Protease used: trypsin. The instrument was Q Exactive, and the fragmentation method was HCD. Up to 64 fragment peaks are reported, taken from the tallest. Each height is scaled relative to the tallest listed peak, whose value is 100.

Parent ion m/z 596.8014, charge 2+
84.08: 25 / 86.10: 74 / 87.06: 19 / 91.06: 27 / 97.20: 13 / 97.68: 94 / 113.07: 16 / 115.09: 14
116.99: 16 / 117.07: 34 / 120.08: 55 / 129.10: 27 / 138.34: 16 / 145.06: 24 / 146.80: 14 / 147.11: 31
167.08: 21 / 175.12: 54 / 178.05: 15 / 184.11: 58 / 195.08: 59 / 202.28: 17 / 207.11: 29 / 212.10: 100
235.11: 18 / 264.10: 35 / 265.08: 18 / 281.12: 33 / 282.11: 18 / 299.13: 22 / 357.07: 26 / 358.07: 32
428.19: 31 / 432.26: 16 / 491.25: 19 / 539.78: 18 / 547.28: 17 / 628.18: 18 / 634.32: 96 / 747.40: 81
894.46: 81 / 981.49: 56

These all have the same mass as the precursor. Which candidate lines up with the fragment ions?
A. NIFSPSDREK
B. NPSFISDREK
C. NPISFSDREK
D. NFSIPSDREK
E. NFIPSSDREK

The peptide is NPSFISDREK (B). Per candidate, the matched b and y ions number 5 for A, 11 for B, 8 for C, 5 for D and 5 for E.

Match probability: 0.99
Assignments: {"147.11": "y1 +K", "432.26": "y3 +RE", "547.28": "y4 +D", "634.32": "y5 +S", "747.40": "y6 +I", "894.46": "y7 +F", "981.49": "y8 +S", "491.25": "y8^2", "539.78": "y9^2 +P", "212.10": "b2 +NP", "299.13": "b3 +S", "129.10": "y1-H2O", "195.08": "b2-NH3", "281.12": "b3-H2O", "282.11": "b3-NH3", "428.19": "b4-H2O", "87.06": "a1", "184.11": "a2", "207.11": "SF-CO internal", "235.11": "SF internal", "84.08": "K-NH3 immonium", "86.10": "L/I immonium", "120.08": "F immonium"}